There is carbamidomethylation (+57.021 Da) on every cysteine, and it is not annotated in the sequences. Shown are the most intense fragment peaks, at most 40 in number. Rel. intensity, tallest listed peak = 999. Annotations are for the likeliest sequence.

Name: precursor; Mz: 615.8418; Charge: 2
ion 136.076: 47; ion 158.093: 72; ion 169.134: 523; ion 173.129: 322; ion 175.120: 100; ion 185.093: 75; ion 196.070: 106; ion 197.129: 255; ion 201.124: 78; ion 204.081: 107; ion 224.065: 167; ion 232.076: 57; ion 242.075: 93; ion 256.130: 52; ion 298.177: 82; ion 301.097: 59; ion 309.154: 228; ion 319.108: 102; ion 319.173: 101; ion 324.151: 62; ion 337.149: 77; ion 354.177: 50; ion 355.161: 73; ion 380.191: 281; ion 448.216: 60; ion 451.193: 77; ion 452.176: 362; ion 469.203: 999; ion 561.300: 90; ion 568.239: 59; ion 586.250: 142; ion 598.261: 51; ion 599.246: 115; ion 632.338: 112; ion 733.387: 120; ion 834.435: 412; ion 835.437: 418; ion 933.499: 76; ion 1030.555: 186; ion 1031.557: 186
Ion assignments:
158.093 y1-NH3+
173.129 a2+
175.120 y1+
201.124 b2+
298.177 b3+
319.173 y3+
448.216 y4+
561.300 y5+
632.338 y6+
733.387 y7+
834.435 y8+
835.437 y8+ M+1
933.499 y9+
1030.555 y10+
1031.557 y10+ M+1
Top hit: SIPVTTAIESGR (0.99)
Modified residues: none; Molecular formula: C52H91N15O19; Error: +6.1 ppm; Share of listed intensity explained: 36%; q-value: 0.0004

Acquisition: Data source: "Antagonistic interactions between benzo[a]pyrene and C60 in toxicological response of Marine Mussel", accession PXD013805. Taxonomy: Mytilus galloprovincialis. Sample details: material: digestive gland. Protease used: trypsin. Measurements were performed with LTQ Orbitrap Velos as the instrument.